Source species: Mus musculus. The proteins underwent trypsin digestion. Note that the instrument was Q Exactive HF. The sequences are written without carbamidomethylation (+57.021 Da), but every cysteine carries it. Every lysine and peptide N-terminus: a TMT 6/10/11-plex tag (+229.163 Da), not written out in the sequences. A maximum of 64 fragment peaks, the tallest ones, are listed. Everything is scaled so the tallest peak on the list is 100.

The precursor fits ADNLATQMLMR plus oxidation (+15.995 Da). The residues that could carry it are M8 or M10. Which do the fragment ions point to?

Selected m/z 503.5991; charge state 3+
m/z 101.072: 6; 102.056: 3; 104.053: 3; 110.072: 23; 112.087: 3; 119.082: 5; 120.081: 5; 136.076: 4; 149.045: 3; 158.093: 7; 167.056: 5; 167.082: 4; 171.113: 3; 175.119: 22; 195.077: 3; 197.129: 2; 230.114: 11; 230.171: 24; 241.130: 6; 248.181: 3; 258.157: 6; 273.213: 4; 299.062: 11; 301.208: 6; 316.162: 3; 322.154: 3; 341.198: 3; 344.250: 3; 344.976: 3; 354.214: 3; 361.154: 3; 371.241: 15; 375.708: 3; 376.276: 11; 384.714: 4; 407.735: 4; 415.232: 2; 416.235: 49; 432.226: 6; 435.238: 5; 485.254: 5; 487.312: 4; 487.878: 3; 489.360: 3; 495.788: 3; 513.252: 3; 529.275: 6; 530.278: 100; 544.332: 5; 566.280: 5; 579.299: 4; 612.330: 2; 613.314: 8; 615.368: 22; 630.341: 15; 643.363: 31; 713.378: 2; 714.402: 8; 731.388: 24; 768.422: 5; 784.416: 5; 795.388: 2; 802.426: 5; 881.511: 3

The site of modification is M10; the peptide is ADNLATQMLM(+15.99)R. Supporting ion data: y2 at 322.154 and y3 at 435.238. Fit: M10, not M8.

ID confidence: 95%
Peak identities: {"y1": 175.119, "y2": 322.154, "y3": 435.238, "y4": 566.280, "y6": 795.388, "b1": 301.208, "b2": 416.235, "b3": 530.278, "b4": 643.363, "b5": 714.402, "y1-NH3": 158.093, "y2-CH4SO": 258.157, "y3-CH4SO": 371.241, "y5-CH4SO": 630.341, "y6-CH4SO": 731.388, "y7-CH4SO": 802.426, "b3-NH3": 513.252, "a1": 273.213, "a4": 615.368, "int(TQ)": 230.114, "int(TQM)": 361.154, "imm(Q)": 101.072, "imm(M)": 104.053, "imm(R-NH3)": 112.087, "cleaved tag": 230.171}